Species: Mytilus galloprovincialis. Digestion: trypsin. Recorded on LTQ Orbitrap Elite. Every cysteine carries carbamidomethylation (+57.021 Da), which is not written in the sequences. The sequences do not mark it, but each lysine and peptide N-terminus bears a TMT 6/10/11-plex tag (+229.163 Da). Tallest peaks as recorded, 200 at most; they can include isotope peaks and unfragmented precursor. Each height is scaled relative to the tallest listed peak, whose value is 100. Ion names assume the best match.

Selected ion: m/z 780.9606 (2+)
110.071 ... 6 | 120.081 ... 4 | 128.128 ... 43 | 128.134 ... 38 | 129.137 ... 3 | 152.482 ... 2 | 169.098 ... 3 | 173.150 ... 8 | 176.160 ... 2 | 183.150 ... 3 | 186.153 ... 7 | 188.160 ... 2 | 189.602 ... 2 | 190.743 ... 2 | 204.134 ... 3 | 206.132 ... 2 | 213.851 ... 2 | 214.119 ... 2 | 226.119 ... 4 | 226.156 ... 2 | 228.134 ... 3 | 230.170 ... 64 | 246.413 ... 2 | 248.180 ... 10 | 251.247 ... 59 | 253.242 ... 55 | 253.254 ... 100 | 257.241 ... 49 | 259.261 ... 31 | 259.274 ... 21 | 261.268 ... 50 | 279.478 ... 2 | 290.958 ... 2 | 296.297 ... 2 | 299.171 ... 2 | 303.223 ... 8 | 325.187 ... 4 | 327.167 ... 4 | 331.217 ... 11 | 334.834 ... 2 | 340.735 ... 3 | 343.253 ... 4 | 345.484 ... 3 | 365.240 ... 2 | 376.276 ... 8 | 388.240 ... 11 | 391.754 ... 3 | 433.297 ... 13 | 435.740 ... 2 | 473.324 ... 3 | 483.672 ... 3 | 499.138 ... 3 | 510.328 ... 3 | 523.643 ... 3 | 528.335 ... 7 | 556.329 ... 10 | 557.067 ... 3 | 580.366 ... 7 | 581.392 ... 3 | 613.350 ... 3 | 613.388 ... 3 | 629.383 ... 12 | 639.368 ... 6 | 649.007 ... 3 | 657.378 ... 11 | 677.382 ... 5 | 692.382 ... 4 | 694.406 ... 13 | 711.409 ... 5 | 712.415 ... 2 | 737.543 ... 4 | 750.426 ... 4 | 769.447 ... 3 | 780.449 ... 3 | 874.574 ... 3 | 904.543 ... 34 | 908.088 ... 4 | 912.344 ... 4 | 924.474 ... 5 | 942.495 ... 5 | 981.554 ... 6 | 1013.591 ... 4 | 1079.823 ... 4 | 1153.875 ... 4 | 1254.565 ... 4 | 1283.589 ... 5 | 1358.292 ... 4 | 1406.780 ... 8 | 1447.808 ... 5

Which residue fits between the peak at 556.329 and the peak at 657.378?
The gap is 101.049, which matches threonine (T), residue mass 101.048.

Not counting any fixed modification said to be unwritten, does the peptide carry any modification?
Negative.

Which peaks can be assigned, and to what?
mz,ion
376.276,y1+
433.297,y2+
580.366,y3+
694.406,y4+
904.543,y6+
331.217,b1+
388.240,b2+
556.329,b4+
657.378,b5+
981.554,b8+
677.382,y4-NH3+
639.368,b5-H2O+
303.223,a1+
528.335,a4+
629.383,a5+
120.081,imm(F)
230.170,tag ion
128.128,tag reporter
128.134,tag reporter
129.137,tag reporter

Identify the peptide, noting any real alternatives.
TGPATPLNFGK
Estimated probability: 0.99

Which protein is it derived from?
Dynactin 1 (MGAL_10B052977, A0A8B6EGU4), residues 1457 to 1467 (not unique: other genes encoding it, 1).

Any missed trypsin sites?
There are none.

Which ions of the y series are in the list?
y1, y2, y3, y4 and y6.